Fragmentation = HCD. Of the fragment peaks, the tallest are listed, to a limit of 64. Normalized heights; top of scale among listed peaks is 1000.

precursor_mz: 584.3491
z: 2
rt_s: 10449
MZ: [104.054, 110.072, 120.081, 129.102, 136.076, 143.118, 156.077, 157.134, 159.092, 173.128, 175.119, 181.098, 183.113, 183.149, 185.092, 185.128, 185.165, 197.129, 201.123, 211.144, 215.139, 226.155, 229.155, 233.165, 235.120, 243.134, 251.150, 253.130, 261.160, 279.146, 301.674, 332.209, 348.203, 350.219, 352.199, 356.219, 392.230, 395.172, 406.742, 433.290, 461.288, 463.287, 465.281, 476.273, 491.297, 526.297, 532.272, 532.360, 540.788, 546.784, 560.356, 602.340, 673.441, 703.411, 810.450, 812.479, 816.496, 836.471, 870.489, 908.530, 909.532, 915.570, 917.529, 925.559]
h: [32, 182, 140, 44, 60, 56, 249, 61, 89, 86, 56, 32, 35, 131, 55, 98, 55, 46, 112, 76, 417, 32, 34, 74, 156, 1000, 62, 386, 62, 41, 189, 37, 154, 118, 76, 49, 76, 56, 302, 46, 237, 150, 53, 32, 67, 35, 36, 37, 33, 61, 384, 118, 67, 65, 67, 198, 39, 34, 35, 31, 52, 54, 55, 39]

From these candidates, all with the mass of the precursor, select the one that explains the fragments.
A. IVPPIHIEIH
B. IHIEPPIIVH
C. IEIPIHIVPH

C fits best.

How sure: 99%
Marked peaks:
110.072,immonium H
156.077,y1
183.149,IP-CO internal
197.129,VP internal
211.144,IP internal
215.139,a2
235.120,y2-H2O
243.134,b2
251.150,IH internal
253.130,y2
301.674,y5++
348.203,PIH internal
350.219,HIV internal
352.199,y3
356.219,b3
406.742,y7++
461.288,IPIH internal
463.287,y8++
465.281,y4
560.356,PIHIV internal
602.340,y5
703.411,b6
812.479,y7
816.496,b7
915.570,b8
925.559,y8